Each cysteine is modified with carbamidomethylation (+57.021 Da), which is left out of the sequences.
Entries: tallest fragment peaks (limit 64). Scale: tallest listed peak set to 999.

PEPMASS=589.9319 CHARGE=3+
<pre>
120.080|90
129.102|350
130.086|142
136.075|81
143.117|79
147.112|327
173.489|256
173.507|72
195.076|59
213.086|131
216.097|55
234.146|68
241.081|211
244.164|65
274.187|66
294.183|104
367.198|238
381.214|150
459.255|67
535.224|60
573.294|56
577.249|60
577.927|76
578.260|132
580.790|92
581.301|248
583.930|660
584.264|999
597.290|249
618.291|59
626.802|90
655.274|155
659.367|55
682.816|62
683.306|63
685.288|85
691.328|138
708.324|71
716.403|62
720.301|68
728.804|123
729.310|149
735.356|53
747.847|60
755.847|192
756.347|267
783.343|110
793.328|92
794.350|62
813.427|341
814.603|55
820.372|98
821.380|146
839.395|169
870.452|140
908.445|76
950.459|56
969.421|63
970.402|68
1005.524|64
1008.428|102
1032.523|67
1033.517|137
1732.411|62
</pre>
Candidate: QEEERQEGGQSESFK (99%)
Molecular formula: C71H110N22O31 | Monoisotopic mass: 1766.7707 Da | Precursor mass error: +1.8 ppm | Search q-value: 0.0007 | Protein: Probable ATP-dependent RNA helicase DDX46 (Ddx46, Q569Z5) | Position in protein: 917-931
Peak labels: 147.112 [y1]; 294.183 [y2]; 381.214 [y3]; 597.290 [y5]; 839.395 [y8]; 626.802 [y11++]; 691.328 [y12++]; 755.847 [y13++]; 820.372 [y14++]; 129.102 [y1-H2O]; 130.086 [y1-NH3]; 708.324 [y6-NH3]; 821.380 [y8-H2O]; 618.291 [y11-NH3++]; 682.816 [y12-NH3++]; 241.081 [b2-NH3]; 655.274 [b5-NH3]; 577.249 [b10-H2O++]; 685.288 [b12-H2O++]; 728.804 [b13-H2O++]; 583.930 [parent-H2O+++]; 584.264 [parent-NH3+++]; 216.097 [QS internal]; 120.080 [F immonium]; 729.310 [b13-H2O++ 13C]; 756.347 [y13++ 13C]

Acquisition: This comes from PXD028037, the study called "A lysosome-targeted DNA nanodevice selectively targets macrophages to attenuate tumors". Sample from Mus musculus. The proteins underwent trypsin digestion. Spectra were acquired by HCD fragmentation; the instrument was Orbitrap Fusion Lumos.